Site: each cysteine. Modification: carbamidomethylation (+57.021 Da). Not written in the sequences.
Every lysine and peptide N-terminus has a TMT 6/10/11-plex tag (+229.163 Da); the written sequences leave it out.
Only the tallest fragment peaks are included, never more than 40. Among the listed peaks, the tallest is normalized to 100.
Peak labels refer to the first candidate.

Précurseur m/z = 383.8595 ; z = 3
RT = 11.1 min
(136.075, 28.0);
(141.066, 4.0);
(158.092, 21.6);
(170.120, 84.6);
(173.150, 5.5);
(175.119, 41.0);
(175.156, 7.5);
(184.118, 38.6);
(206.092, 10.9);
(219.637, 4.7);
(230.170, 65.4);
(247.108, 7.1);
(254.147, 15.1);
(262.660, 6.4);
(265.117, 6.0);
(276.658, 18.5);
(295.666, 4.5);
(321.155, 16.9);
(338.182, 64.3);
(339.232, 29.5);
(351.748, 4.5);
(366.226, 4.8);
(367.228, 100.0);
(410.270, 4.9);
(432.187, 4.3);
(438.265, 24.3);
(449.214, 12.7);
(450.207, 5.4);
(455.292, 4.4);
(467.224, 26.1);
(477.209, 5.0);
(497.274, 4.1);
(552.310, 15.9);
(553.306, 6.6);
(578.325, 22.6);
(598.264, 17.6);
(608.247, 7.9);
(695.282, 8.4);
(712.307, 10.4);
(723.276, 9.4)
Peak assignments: y1 at 175.119; y2 at 338.182; y3 at 467.224; y4 at 598.264; y5 at 712.307; b1 at 367.228; b1++ at 184.118; b2 at 438.265; b2++ at 219.637; b3 at 552.310; b3++ at 276.658; y1-NH3 at 158.092; y2-NH3 at 321.155; y3-H2O at 449.214; y5-NH3 at 695.282; a1 at 339.232; a2 at 410.270; imm(Y) at 136.075; intact tag at 230.170
Proposed peptide: HANMEYR
Estimated probability: 0.99
Other candidates: n/a
Error: -2.9 ppm; Intensity explained: 70%; Backbone bonds with an ion: 6 of 6; Neutral mass: 1148.557 Da

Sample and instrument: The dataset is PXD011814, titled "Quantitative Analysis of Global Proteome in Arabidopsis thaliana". This one is from Arabidopsis thaliana. Digestion was done with trypsin. Spectra were acquired by HCD fragmentation; the instrument was Q Exactive.